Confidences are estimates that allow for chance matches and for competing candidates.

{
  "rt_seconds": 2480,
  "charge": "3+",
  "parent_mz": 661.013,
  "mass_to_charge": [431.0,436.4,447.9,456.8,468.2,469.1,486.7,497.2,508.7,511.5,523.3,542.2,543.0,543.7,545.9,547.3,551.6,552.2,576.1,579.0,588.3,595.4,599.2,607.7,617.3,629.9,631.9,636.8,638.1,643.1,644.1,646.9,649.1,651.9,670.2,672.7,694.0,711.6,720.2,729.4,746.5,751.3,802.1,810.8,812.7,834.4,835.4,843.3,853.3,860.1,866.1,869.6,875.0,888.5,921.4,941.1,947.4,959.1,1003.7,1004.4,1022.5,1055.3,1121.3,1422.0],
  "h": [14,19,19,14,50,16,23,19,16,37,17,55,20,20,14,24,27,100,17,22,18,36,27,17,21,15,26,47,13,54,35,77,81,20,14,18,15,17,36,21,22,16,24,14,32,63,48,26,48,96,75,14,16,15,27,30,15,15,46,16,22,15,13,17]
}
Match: TMQYIGNITVNGFPGIQK - secure
Modified residues: none
Formula: C89H141N23O26S
Calculated monoisotopic mass: 1980.0139 Da
Backbone bonds with an ion: 10 of 17
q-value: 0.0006
Protein: Pyruvate carboxylase (C8U37_10548, A0A2T5IMW3)
Protein's organism: Trichococcus patagoniensis
Measured neutral mass: 1980.017 Da
Residues the ladder does not order: T1-M2, N7-I8, N11-G12, P14-K18
Matched peaks:
| m/z | ion |
|---|---|
| 511.5 | b9^2 |
| 542.2 | y5 |
| 552.2 | b10-H2O^2 |
| 646.9 | b12^2 |
| 672.7 | y13^2 |
| 694.0 | b6 |
| 720.2 | b13^2 |
| 729.4 | y14^2 |
| 810.8 | y15^2 |
| 843.3 | y8-NH3 |
| 860.1 | y8 |
| 875.0 | y16^2 |
| 921.4 | b8 |
| 1022.5 | b9 |
| 1121.3 | b10 |

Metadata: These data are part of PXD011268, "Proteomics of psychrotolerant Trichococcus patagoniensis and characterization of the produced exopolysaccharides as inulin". Taxonomy: Trichococcus patagoniensis. Protein cleavage by trypsin. MS/MS on LTQ Orbitrap, fragmentation by CID. Fragment tolerance: 0.5 m/z.